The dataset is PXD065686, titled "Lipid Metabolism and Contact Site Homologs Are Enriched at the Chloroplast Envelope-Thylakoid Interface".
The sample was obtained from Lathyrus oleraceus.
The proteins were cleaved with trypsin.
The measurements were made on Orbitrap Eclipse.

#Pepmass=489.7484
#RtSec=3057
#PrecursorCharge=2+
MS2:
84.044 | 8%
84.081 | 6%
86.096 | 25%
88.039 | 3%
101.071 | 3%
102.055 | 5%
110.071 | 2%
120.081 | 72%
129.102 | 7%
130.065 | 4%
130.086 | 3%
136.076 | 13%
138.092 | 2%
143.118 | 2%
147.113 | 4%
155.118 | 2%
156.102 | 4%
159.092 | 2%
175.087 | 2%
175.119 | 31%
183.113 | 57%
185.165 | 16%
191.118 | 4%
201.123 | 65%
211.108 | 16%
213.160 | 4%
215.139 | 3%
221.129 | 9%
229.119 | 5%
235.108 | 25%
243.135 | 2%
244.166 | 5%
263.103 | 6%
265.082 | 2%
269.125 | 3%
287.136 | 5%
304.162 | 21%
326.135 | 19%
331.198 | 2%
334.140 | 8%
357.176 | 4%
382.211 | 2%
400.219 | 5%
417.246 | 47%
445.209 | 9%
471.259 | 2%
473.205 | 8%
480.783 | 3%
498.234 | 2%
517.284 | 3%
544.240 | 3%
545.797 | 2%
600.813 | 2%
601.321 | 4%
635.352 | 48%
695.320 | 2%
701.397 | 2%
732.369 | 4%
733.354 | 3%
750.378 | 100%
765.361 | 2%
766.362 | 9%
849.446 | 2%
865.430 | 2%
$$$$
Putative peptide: EVDFALER 0.99
Modified residues: none | Intensity explained: 72% | Protein match: ARC6 IMS domain-containing protein (KIW84_060142, A0A9D4W021) | Location: 405-412 | Organism: Pisum sativum | Residues the ladder does not order: F4-A5
Labelled peaks:
m/z 84.044: E-H2O immonium
m/z 86.096: L/I immonium
m/z 88.039: D immonium
m/z 102.055: a1+
m/z 120.081: F immonium
m/z 175.119: y1+
m/z 201.123: a2+
m/z 211.108: b2-H2O+
m/z 215.139: internal LE-CO
m/z 229.119: b2+
m/z 235.108: internal DF-CO
m/z 243.135: internal LE
m/z 263.103: internal DF
m/z 287.136: y2-NH3+
m/z 304.162: y2+
m/z 326.135: b3-H2O+
m/z 334.140: internal DFA
m/z 400.219: y3-NH3+
m/z 417.246: y3+
m/z 471.259: y4-NH3+
m/z 473.205: b4-H2O+
m/z 544.240: b5-H2O+
m/z 635.352: y5+
m/z 732.369: y6-H2O+
m/z 733.354: y6-NH3+
m/z 750.378: y6+
m/z 849.446: y7+